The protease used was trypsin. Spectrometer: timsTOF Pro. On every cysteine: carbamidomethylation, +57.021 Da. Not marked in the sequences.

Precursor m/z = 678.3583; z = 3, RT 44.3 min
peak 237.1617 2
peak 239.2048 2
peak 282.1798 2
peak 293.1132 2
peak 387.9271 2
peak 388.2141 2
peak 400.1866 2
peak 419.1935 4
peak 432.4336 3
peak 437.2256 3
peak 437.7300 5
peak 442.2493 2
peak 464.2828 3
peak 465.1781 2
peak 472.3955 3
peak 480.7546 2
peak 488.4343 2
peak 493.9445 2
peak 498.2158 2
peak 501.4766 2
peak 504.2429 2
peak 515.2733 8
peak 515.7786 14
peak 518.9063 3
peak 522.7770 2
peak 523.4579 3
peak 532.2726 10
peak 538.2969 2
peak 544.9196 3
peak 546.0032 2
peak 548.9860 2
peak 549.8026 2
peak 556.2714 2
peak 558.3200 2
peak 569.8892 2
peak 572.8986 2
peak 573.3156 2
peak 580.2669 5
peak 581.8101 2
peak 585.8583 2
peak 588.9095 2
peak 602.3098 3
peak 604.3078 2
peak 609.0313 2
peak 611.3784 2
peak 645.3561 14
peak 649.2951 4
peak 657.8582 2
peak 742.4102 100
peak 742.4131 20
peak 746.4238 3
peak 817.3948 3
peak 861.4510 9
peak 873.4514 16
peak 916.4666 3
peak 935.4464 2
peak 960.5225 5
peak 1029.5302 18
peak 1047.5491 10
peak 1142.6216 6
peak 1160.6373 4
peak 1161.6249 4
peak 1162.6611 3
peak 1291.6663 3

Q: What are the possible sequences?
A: LVDDHPLAVSIMPLIEDR (90%)

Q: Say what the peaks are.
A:
m/z 419.1935: y3+
m/z 532.2726: y4+
m/z 645.3561: y5+
m/z 742.4102: y6+
m/z 873.4514: y7+
m/z 437.2256: y7++
m/z 580.2669: b5+
m/z 861.4510: b8+
m/z 960.5225: b9+
m/z 480.7546: b9++
m/z 1047.5491: b10+
m/z 1160.6373: b11+
m/z 1291.6663: b12+
m/z 1029.5302: b10-H2O+
m/z 515.2733: b10-H2O++
m/z 1142.6216: b11-H2O+
m/z 282.1798: internal PLA

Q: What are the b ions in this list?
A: b5, b8, b9, b10, b11 and b12.